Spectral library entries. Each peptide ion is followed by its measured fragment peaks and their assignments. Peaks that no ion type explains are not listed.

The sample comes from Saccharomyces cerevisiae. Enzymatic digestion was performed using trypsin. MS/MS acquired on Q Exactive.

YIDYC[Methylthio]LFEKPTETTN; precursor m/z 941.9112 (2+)
  '133.0604' '20' "y1"
  '136.0755' '92' "Imm-Y"
  '185.0914' '4' "internal-TT-H2O"
  '203.1025' '6' "internal-TT"
  '216.0960' '6' "y2-H2O"
  '234.1079' '22' "y2"
  '240.1333' '7' "internal-EK-H2O"
  '249.1592' '100' "a2"
  '251.1014' '8' "internal-DY-CO"
  '258.1431' '4' "internal-EK"
  '261.1589' '6' "internal-LF"
  '263.0878' '5' "internal-C[Methylthio]L"
  '277.1545' '34' "b2"
  '279.0979' '15' "internal-DY"
  '310.1382' '6' "internal-PTE-H2O"
  '313.0672' '16' "internal-YC[Methylthio]"
  '328.1492' '6' "internal-PTE"
  '392.1810' '67' "b3"
  '426.1483' '6' "internal-YC[Methylthio]L"
  '428.0923' '32' "internal-DYC[Methylthio]"
  '429.1971' '7' "internal-PTET"
  '530.2448' '4' "internal-PTETT"
  '541.1738' '19' "internal-IDYC[Methylthio]"
  '644.2932' '5' "y6-H2O"
  '662.2940' '39' "y6"
  '704.2387' '6' "b5"
  '773.3644' '6' "y7-NH3"
  '790.3950' '29' "y7"
  '1066.5045' '19' "y9"
  '1179.5818' '14' "y10"
  '1328.5728' '14' "y11"
Chance of being right: 0.99

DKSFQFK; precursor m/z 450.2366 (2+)
  '84.0448' '16' "Imm-Q-NH3"
  '84.0812' '54' "Imm-K-NH3"
  '88.0398' '7' "a1"
  '101.0711' '10' "Imm-Q"
  '101.1076' '3' "Imm-K"
  '120.0808' '27' "Imm-F"
  '129.1021' '100' "y1-H2O"
  '130.0862' '21' "y1-NH3"
  '147.1125' '37' "y1"
  '226.1179' '12' "b2-H2O"
  '227.1023' '3' "b2-NH3"
  '244.1285' '6' "b2"
  '276.1688' '2' "y2-H2O"
  '294.1808' '9' "y2"
  '313.1504' '2' "b3-H2O"
  '331.1617' '2' "b3"
  '363.1650' '6' "internal-SFQ"
  '384.2105' '2' "y6-NH3++"
  '392.7213' '3' "y6++"
  '404.2280' '2' "y3-H2O"
  '405.2145' '3' "y3-NH3"
  '422.2466' '2' "y3"
  '441.2287' '3' "precursor-H2O++"
  '569.3093' '5' "y4"
  '638.3352' '2' "y5-H2O"
  '656.3375' '24' "y5"
Chance of being right: 0.99